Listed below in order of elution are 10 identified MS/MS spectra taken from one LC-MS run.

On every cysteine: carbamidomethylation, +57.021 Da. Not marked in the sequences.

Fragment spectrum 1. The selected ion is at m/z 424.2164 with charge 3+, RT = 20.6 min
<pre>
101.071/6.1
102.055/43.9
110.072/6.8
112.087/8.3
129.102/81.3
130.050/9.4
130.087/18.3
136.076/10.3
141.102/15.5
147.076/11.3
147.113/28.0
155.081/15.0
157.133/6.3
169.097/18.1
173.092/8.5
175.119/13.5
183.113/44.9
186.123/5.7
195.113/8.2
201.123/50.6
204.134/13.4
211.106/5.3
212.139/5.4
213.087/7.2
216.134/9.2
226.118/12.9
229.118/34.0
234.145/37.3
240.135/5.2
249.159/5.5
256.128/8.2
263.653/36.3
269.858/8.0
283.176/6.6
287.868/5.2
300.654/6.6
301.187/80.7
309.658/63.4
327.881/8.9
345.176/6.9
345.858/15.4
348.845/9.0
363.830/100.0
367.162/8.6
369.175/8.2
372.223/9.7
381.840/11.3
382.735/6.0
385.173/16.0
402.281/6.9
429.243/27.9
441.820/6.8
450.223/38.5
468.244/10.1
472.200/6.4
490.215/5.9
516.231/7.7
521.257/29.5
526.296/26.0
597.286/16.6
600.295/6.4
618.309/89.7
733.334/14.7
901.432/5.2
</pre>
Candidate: EVKEEEPGAPGK selected as M+1
Posterior probability: 0.99
Molecular formula: C54H88N14O21; Explained intensity: 43%; Bonds covered: 7 of 11; Stretches of unproven order: E1-V2, K3-E6
Labelled peaks:
- a(1), 102.06
- y(1)-18, 129.10
- y(1)-17, 130.09
- y(1), 147.11
- y(2)-18, 186.12
- a(2), 201.12
- y(2), 204.13
- b(2)-18, 211.11
- int PGA, 226.12
- b(2), 229.12
- y(6)^2, 263.65
- y(3)-18, 283.18
- y(3), 301.19
- y(4), 372.22
- y(5), 429.24
- b(4)-18, 468.24
- int KEEE, 516.23
- y(10)^2, 521.26
- y(6), 526.30
- b(5)-18, 597.29

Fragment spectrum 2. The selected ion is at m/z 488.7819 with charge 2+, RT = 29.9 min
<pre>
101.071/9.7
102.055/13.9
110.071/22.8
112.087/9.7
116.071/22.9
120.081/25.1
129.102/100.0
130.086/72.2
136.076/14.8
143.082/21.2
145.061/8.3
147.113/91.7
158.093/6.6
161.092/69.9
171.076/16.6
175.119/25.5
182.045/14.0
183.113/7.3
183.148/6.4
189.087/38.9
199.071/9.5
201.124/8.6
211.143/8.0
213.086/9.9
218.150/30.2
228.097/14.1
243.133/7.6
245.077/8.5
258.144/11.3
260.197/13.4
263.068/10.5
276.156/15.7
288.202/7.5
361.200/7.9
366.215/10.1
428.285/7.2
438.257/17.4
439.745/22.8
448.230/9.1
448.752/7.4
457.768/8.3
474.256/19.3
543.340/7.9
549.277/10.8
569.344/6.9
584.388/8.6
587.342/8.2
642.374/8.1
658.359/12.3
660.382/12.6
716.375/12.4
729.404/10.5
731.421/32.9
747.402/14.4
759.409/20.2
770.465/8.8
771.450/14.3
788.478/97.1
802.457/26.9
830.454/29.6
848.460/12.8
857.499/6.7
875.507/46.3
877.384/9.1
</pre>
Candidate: TSGFRPIAK
Posterior probability: 0.99
Molecular formula: C44H73N13O12; Explained intensity: 65%; Bonds covered: 6 of 8; Stretches of unproven order: G3-F4, P6-I7
Labelled peaks:
- imm R-17, 112.09
- imm F, 120.08
- y(1)-18, 129.10
- y(1)-17, 130.09
- int SG, 145.06
- y(1), 147.11
- a(2), 161.09
- b(2)-18, 171.08
- int PI-28, 183.15
- b(2), 189.09
- y(2)-17, 201.12
- int PI, 211.14
- y(2), 218.15
- b(3)-18, 228.10
- int GFR, 361.20
- y(4), 428.29
- y(8)^2, 438.26
- int SGFR, 448.23
- b(5), 549.28
- y(5), 584.39
- a(7), 731.42
- b(7), 759.41
- y(7)-17, 771.45
- y(7), 788.48
- a(8), 802.46
- b(8), 830.45
- y(8)-18, 857.50
- y(8), 875.51

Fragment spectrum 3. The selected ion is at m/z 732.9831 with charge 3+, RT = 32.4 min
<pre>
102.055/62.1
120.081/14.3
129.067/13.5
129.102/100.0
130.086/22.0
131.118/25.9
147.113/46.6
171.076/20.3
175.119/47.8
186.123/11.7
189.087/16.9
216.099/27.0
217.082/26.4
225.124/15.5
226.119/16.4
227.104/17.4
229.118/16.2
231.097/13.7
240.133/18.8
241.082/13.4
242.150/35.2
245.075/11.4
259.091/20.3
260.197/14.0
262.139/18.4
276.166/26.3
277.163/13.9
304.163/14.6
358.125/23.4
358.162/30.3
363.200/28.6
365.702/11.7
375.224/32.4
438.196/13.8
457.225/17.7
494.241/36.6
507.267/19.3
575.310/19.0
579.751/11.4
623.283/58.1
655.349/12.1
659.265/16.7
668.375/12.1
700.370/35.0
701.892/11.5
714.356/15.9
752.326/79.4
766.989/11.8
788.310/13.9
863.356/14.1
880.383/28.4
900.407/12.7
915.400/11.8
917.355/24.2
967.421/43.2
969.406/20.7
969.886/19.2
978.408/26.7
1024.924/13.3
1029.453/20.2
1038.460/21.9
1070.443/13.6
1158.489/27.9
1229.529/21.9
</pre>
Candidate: LQEEREDEEASQEEMSTR selected as M+1
Posterior probability: 0.99
Molecular formula: C85H138N26O40S; Explained intensity: 39%; Bonds covered: 12 of 17; Stretches of unproven order: L1-Q2, E3-D7
Labelled peaks:
- imm E, 102.06
- y(1), 175.12
- b(2)-17, 225.12
- b(2), 242.15
- y(2), 276.17
- y(3), 363.20
- y(4), 494.24
- b(9)^2, 579.75
- y(5), 623.28
- y(6), 752.33
- y(7)-17, 863.36
- y(7), 880.38
- b(7), 900.41
- y(8), 967.42
- b(8), 1029.45
- y(9), 1038.46
- b(9), 1158.49
- b(10), 1229.53

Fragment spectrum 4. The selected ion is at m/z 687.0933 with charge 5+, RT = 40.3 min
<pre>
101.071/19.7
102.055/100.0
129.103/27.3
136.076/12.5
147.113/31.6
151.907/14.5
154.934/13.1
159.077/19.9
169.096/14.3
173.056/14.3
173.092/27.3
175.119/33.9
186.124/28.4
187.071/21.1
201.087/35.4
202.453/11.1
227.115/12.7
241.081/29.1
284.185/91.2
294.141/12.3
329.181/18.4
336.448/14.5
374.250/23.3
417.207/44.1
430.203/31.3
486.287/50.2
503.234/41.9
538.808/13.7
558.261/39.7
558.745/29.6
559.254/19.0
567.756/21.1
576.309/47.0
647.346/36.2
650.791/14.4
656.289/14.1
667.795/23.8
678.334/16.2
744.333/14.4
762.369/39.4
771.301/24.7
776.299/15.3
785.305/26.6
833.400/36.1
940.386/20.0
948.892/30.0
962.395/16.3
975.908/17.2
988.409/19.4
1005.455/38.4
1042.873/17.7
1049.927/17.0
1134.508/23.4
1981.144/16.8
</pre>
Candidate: SRGEQEGDEEEEGHIVDAEAEEGDADASDAKR selected as M+1
Posterior probability: 0.90
Molecular formula: C134H208N42O64; Explained intensity: 63%; Bonds covered: 15 of 31; Stretches of unproven order: S1-E4, E6-G7, D8-E9, E10-H14, I15-D17, A18-E19, A20-E21, G23-D24, S28-D29, A30-K31
Labelled peaks:
- imm Q, 101.07
- imm E, 102.06
- int AS, 159.08
- int GD, 173.06
- int AE-28, 173.09
- y(1), 175.12
- int GE, 187.07
- int AE, 201.09
- b(2)-17, 227.12
- y(3), 374.25
- y(8)^2, 417.21
- b(4), 430.20
- y(10)^2, 503.23
- b(5), 558.26
- y(11)-18^2, 558.75
- y(11)^2, 567.76
- y(5), 576.31
- y(6), 647.35
- y(13)^2, 667.80
- b(7), 744.33
- y(7), 762.37
- b(14)-18^2, 776.30
- b(14)^2, 785.31
- y(8), 833.40
- b(17)-17^2, 940.39
- b(17)^2, 948.89
- b(18)-17^2, 975.91
- b(9), 988.41
- y(10), 1005.46
- y(11), 1134.51

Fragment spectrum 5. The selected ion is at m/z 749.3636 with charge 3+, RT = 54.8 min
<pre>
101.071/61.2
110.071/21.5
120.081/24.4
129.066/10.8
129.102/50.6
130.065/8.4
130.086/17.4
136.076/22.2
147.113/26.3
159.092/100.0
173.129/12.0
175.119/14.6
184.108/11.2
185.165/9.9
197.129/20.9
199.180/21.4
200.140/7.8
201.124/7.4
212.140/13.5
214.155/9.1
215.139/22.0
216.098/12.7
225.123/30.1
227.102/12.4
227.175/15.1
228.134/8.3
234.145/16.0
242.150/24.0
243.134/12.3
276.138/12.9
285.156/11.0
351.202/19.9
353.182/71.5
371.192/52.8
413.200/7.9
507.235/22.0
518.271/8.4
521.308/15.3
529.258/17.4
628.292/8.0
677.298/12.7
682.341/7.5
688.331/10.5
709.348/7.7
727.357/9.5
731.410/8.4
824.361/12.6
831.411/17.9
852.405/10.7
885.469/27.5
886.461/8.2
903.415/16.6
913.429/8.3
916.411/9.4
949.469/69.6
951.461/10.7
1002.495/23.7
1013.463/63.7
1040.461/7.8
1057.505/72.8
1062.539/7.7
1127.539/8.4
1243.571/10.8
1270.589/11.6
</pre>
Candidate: M[+15.9949]KPSDLSQVWPEANQHFSK selected as M+1
Posterior probability: 0.99
Molecular formula: C99H149N27O31S; Explained intensity: 41%; Bonds covered: 9 of 18; Stretches of unproven order: M1-K2, P3-L6, S7-Q8, P11-E12, A13-Q15, H16-F17
Labelled peaks:
- imm Q, 101.07
- imm H, 110.07
- imm F, 120.08
- y(1)-18, 129.10
- y(1)-17, 130.09
- y(1), 147.11
- imm W, 159.09
- b(2)-64, 212.14
- y(2), 234.15
- b(2), 276.14
- int PSDL, 413.20
- y(4), 518.27
- y(9)^2, 529.26
- int PSDLSQ, 628.29
- int PEANQH, 677.30
- b(6), 688.33
- y(7), 831.41
- b(8), 903.42
- b(9), 1002.50
- y(9), 1057.51

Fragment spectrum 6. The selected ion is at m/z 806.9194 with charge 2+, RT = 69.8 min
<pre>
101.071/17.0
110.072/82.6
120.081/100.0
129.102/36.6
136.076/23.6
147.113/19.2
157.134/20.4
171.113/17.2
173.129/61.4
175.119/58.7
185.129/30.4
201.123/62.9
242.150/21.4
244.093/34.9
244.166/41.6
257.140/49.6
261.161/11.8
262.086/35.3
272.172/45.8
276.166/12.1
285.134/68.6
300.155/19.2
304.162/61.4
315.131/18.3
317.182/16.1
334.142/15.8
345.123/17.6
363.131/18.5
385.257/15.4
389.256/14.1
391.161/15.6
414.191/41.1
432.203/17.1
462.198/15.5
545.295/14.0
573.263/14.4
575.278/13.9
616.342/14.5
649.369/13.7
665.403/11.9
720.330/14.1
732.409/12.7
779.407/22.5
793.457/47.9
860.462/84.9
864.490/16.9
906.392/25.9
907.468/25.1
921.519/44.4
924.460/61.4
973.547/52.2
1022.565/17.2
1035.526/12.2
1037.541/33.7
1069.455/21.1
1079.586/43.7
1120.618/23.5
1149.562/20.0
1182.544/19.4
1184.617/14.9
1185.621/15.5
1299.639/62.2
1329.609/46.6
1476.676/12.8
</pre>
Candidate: SIIGM[+31.9898]GTGAGAYILTR
Posterior probability: 0.90
Molecular formula: C69H117N19O23S; Explained intensity: 25%; Bonds covered: 11 of 15; Stretches of unproven order: S1-I2, G4-M5, G10-A11, Y12-I13
Labelled peaks:
- imm Y, 136.08
- a(2), 173.13
- y(1), 175.12
- b(2), 201.12
- y(2), 276.17
- int IGM[+31.9898], 334.14
- y(3), 389.26
- y(5), 665.40
- y(7), 793.46
- y(8), 864.49
- y(9), 921.52
- y(10), 1022.57
- y(11), 1079.59
- y(13), 1299.64

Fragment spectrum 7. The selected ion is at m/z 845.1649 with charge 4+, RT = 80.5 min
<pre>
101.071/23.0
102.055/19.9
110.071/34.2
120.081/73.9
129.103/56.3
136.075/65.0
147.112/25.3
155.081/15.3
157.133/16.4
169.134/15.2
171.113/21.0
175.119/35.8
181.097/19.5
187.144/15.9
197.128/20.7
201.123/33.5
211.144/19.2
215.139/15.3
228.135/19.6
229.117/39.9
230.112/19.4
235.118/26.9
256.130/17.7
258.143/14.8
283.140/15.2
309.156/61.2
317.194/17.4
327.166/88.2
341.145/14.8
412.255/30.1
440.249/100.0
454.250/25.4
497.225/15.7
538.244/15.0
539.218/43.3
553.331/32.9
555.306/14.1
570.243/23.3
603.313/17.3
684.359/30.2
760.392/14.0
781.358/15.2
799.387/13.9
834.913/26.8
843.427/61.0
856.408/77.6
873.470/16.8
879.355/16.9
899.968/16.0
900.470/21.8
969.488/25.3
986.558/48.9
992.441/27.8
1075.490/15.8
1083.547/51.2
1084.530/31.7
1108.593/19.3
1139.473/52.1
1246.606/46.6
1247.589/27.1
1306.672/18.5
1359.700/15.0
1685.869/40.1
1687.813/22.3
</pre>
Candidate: GQSHEPENLM[+15.9949]PTQIIPGTALYNIGDMVHAAR selected as M+1
Posterior probability: 0.98
Molecular formula: C145H230N42O47S2; Explained intensity: 66%; Bonds covered: 18 of 30; Stretches of unproven order: G1-E5, P6-E7, P11-I14, P16-A19
Labelled peaks:
- imm Q, 101.07
- imm E, 102.06
- imm H, 110.07
- imm Y, 136.08
- int PG, 155.08
- int IG, 171.11
- y(1), 175.12
- int IP, 211.14
- int NL, 228.14
- int TQ, 230.11
- int PGT, 256.13
- int PTQ-18, 309.16
- y(3), 317.19
- int PTQ, 327.17
- int PEN, 341.15
- int PTQI, 440.25
- y(4), 454.25
- b(5), 539.22
- y(5), 553.33
- b(10)^2, 570.24
- int PGTALY, 603.31
- y(6), 684.36
- b(14)-17^2, 781.36
- y(7), 799.39
- y(16)-17^2, 834.91
- y(16)^2, 843.43
- y(8), 856.41
- b(8), 879.36
- y(17)^2, 899.97
- y(17)^2 M+1, 900.47
- y(9), 969.49
- b(9), 992.44
- y(10), 1083.55
- b(10), 1139.47
- y(11), 1246.61
- y(24)^2, 1306.67
- y(12), 1359.70
- y(16), 1685.87

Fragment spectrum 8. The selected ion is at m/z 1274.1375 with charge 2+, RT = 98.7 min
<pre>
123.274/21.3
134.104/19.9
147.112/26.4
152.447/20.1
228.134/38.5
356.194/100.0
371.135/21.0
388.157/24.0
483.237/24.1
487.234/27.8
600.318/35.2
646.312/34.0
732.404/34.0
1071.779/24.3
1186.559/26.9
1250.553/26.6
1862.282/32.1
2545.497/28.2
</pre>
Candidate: VQQMIGQIDGLISQLEM[+15.9949]DQQAGK selected as M+1
Posterior probability: 0.90
Molecular formula: C106H180N30O38S2; Explained intensity: 51%; Bonds covered: 7 of 22; Stretches of unproven order: V1-Q2, G6-I12, S13-M17, D18-G22
Labelled peaks:
- y(1), 147.11
- b(2), 228.13
- b(3), 356.19
- b(4), 487.23
- b(5), 600.32
- y(6), 646.31
- y(11), 1250.55

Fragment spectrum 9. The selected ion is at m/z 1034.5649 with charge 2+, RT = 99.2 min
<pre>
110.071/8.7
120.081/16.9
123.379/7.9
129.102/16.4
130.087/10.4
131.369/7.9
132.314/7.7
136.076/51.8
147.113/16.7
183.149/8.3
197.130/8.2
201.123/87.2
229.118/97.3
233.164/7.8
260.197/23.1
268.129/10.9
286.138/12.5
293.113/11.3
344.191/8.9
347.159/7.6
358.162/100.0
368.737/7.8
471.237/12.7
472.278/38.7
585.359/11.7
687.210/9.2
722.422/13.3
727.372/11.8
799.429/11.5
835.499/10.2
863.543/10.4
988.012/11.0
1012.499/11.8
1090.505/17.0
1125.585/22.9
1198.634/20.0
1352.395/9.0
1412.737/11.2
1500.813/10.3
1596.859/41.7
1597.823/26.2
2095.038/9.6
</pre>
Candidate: DIELPSTIYEALHLPDIK selected as M+1
Posterior probability: 0.90
Molecular formula: C95H151N21O30; Explained intensity: 69%; Bonds covered: 10 of 17; Stretches of unproven order: D1-I2, P5-I8, Y9-A11, P15-D16
Labelled peaks:
- imm H, 110.07
- y(1)-18, 129.10
- y(1)-17, 130.09
- imm Y, 136.08
- y(1), 147.11
- a(2), 201.12
- b(2), 229.12
- y(2), 260.20
- int PST-18, 268.13
- int PST, 286.14
- int YE, 293.11
- b(3), 358.16
- b(4), 471.24
- y(4), 472.28
- y(5), 585.36
- y(6), 722.42
- y(7), 835.50
- y(10), 1198.63
- y(14), 1596.86

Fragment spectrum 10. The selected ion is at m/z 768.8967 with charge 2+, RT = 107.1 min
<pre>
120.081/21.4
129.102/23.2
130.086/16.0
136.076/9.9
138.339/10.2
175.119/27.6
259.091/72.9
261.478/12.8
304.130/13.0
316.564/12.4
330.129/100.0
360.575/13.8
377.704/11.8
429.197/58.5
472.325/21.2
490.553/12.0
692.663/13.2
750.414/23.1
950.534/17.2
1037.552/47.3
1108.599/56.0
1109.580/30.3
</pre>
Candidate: [+27.9949]-TEAVASSLYDILAR
Posterior probability: 0.85
Molecular formula: C67H109N17O24; Explained intensity: 70%; Bonds covered: 8 of 13; Stretches of unproven order: T1-E2, S7-L8, Y9-D10, I11-A13
Labelled peaks:
- imm Y, 136.08
- y(1), 175.12
- b(2), 259.09
- b(3), 330.13
- b(4), 429.20
- y(4), 472.33
- y(6), 750.41
- y(8), 950.53
- y(9), 1037.55
- y(10), 1108.60

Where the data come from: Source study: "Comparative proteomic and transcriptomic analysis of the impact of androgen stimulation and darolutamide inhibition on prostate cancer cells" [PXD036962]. The sample was sourced from Homo sapiens. Experimental condition: strain: VCaP; material: prostate cancer cell line. For digestion, trypsin was used. Which instrument and fragmentation? Q Exactive Plus and HCD.